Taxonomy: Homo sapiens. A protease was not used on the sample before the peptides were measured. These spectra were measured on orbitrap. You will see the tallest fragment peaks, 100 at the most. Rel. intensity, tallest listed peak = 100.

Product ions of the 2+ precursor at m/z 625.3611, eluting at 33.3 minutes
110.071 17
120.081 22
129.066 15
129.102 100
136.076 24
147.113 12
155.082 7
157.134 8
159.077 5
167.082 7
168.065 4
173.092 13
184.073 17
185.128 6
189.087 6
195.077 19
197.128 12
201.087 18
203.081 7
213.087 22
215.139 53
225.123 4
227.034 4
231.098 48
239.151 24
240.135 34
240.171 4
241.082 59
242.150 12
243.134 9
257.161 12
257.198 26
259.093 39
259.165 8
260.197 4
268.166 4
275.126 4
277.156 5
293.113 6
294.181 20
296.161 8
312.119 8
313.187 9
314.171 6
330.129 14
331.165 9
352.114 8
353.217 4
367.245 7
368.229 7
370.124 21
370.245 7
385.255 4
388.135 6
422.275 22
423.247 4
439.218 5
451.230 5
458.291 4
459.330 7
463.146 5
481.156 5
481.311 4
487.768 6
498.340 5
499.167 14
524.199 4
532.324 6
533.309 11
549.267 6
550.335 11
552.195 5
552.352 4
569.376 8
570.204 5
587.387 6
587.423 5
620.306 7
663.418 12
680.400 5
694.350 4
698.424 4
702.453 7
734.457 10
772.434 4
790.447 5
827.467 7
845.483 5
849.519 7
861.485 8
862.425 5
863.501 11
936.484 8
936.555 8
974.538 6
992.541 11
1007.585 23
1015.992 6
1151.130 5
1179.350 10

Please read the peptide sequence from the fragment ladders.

The uncharged mass of the precursor at m/z 625.3611 (2+) is 1248.708 Da.

y ladder from the C-terminus, baseline water + proton = 19.018:
y1 147.113: +128.095 = K
y2 260.197: +113.084 = L/I
y4 459.330: +199.133 = tentatively A + K, order unknown
y5 587.423: +128.093 = K
y6 702.453: +115.030 = D
y7 849.519: +147.066 = F
y8 936.555: +87.036 = S
y9 1007.585: +71.030 = A
Spacing between the final y ion and MH+: 242.13 = tentatively E + L/I, or K + N, order unknown

b ladder, starting at 1.007 for a proton, read from the N-terminus:
b2 243.134: +242.127 = tentatively E + L/I, or K + N, order unknown
b3 314.171: +71.037 = A
b? 862.425: +548.254 = residues left unassigned
Delta (MH+ - H2O - last b): 369.28 = residues left unassigned

The complement of y 459.330 lies 71.03 from b 862.425: A
The complement of y 260.197 lies 128.10 from b 862.425: K

What the steps support is (242.127 Da)ASFDKAKLK; they leave the rest open. Each L may be isoleucine.

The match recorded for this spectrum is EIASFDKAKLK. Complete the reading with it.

242.127 = EI (calculated 242.127)
Peptide mass: 1248.708 Da (calculated).

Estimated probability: 99%
Peak assignments: 120.081 = F immonium | 129.102 = y(1)-H2O | 147.113 = y(1) | 215.139 = a(2) | 225.123 = b(2)-H2O | 243.134 = b(2) | 260.197 = y(2) | 296.161 = b(3)-H2O | 314.171 = b(3) | 459.330 = y(4) | 587.423 = y(5) | 702.453 = y(6) | 849.519 = y(7) | 862.425 = b(8) | 936.555 = y(8) | 1007.585 = y(9)
Probable second peptide in the scan: EEEEALQKKF (2+, m/z 625.82): 259.093 = b(2) | 294.181 = y(2) | 388.135 = b(3) | 422.275 = y(3) | 550.335 = y(4) | 663.418 = y(5) | 734.457 = y(6) | 863.501 = y(7) | 992.541 = y(8)